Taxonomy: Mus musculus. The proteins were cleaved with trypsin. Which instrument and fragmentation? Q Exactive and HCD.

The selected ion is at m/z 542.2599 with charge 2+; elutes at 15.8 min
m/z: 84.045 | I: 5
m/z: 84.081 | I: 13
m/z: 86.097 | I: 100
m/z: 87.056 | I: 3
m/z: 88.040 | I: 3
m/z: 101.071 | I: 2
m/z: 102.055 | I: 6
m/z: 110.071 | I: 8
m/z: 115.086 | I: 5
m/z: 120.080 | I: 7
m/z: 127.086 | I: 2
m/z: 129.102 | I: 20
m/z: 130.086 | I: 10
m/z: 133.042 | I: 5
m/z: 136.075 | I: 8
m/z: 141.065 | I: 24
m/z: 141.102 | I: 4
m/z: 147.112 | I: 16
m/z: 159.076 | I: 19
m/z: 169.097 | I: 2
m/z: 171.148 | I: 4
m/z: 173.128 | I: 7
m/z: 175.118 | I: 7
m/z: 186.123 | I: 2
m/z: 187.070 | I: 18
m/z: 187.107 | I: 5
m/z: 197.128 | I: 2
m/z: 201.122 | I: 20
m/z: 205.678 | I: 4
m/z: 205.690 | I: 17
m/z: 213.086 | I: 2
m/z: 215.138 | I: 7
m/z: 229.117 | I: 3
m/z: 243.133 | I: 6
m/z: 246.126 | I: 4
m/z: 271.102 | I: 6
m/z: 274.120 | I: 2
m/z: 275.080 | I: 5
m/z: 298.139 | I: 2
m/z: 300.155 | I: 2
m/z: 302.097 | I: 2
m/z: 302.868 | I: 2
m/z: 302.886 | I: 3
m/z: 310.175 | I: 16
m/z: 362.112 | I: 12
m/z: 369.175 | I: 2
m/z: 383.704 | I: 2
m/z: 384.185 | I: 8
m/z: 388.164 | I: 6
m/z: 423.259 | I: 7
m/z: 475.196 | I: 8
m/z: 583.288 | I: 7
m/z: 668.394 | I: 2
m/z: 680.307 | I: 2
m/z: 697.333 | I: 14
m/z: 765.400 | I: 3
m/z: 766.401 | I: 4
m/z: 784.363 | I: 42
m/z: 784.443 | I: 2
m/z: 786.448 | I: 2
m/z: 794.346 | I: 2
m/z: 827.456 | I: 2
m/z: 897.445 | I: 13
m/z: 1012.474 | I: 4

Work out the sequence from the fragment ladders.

The uncharged mass of the precursor at m/z 542.2599 (2+) is 1082.505 Da.

The y series is read from the C-terminus and starts from water plus a proton (19.018):
y1 147.112: +128.094 = K
y2 310.175: +163.063 = Y
y3 423.259: +113.084 = L/I
y4 583.288: +160.029 = C(+57.02)
y5 697.333: +114.045 = N
y6 784.363: +87.030 = S
y7 897.445: +113.082 = L/I
y8 1012.474: +115.029 = D
Intact peptide (MH+) less the final y ion: 71.04 = A

b series, read from the N-terminus, starting from a proton (1.007):
b? 187.070: +186.063 = a gap that may be W, or A + D, or E + G (this step gives no order)
b? 300.155: +113.085 = L/I

Sequence matched: ADLSNC(+57.02)LYK (theoretical mass 1082.507 Da). Telling L from I takes more than these masses.

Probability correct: 99%
Peak identities:
84.081,Imm-K-NH3
86.097,Imm-L/I
87.056,Imm-N
88.040,Imm-D
129.102,y1-H2O
130.086,y1-NH3
133.042,Imm-C(cam)
136.075,Imm-Y
147.112,y1
159.076,a2
173.128,int LS-CO
187.070,b2
201.122,int LS
229.117,int DL
246.126,int C(+57.02)L-CO
274.120,int C(+57.02)L
275.080,int NC(+57.02)
300.155,b3
310.175,y2
362.112,int SNC(+57.02)
369.175,b4-H2O
388.164,int NC(+57.02)L
423.259,y3
475.196,int LSNC(+57.02)
583.288,y4
680.307,y5-NH3
697.333,y5
784.363,y6
897.445,y7
1012.474,y8